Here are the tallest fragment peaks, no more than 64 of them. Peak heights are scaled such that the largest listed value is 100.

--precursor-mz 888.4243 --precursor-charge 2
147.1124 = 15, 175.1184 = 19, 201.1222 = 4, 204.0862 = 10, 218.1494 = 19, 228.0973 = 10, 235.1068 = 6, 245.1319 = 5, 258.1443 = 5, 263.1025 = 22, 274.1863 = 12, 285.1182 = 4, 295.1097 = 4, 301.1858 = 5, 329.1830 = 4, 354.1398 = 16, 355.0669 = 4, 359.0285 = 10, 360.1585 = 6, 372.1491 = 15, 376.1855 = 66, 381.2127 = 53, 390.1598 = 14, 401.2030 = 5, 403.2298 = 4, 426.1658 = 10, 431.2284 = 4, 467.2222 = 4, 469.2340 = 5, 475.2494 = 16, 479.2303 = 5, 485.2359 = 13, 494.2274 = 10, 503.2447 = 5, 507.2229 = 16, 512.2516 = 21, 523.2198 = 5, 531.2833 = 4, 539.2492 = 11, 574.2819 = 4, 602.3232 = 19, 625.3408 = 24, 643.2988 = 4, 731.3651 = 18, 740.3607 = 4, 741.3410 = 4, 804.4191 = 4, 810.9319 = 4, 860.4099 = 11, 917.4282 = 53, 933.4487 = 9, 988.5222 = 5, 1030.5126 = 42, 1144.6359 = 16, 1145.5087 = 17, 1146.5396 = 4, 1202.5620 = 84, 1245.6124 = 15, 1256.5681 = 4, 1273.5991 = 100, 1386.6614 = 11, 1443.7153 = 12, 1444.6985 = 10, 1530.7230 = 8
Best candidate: SSASGIAGDLGEEAQEVR
Match confidence: 0.99
Modified residues: none
Matched intensity: 50%
Backbone bonds with an ion: 14 of 17
Taxon: Rattus norvegicus
Measured neutral mass: 1774.834 Da
Annotation: 175.12 (y1), 228.10 (b3-H2O), 258.14 (internal SGI), 274.19 (y2), 329.18 (internal ASGI), 372.15 (b5-H2O), 390.16 (b5), 403.23 (y3), 475.25 (a6), 485.24 (b6-H2O), 503.24 (b6), 531.28 (y4), 574.28 (b7), 602.32 (y5), 731.37 (y6), 860.41 (y7), 917.43 (y8), 1030.51 (y9), 1202.56 (y11), 1256.57 (y12-NH3), 1273.60 (y12), 1443.72 (y14), 1530.72 (y15)

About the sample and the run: Species sampled: Rattus norvegicus. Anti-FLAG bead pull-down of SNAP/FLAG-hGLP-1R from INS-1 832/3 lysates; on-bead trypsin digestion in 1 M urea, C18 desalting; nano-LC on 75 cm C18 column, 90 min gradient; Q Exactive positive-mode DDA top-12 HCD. The sample: material: beta cell line (insulinoma cells); extract: anti-FLAG co-immunoprecipitate, on-bead tryptic digest. The digesting enzyme was trypsin. The mass spectrometer used was Q Exactive, with HCD as the fragmentation method.